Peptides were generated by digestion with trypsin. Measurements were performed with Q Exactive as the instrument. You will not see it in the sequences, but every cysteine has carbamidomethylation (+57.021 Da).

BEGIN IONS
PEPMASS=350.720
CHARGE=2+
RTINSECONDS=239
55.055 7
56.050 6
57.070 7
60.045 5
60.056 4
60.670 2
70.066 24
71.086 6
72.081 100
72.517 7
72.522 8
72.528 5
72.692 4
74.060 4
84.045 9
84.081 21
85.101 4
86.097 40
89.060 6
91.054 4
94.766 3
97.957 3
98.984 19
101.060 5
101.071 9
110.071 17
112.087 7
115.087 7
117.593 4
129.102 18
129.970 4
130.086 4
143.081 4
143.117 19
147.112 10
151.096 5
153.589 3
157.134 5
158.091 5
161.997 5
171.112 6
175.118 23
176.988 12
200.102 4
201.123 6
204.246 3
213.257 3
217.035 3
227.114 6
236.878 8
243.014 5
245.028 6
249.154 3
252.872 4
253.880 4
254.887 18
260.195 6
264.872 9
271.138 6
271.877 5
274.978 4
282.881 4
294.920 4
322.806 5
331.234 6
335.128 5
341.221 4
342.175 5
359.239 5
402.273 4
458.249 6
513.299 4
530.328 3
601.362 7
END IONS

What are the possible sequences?
VAQAALK
Est. probability: 0.99

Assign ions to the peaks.
147.112,y1
260.195,y2
331.234,y3
402.273,y4
530.328,y5
601.362,y6
171.112,b2
129.102,y1-H2O
130.086,y1-NH3
513.299,y5-NH3
143.117,a2
271.138,int(AQA)
342.175,int(AQAA)
72.081,immonium V
84.045,immonium Q-NH3
84.081,immonium K-NH3
86.097,immonium L/I
101.071,immonium Q

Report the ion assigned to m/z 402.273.
At m/z 402.273: y4, corresponding to the last 4 residues (AALK), charge 1+.

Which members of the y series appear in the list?
y1, y2, y3, y4, y5 and y6.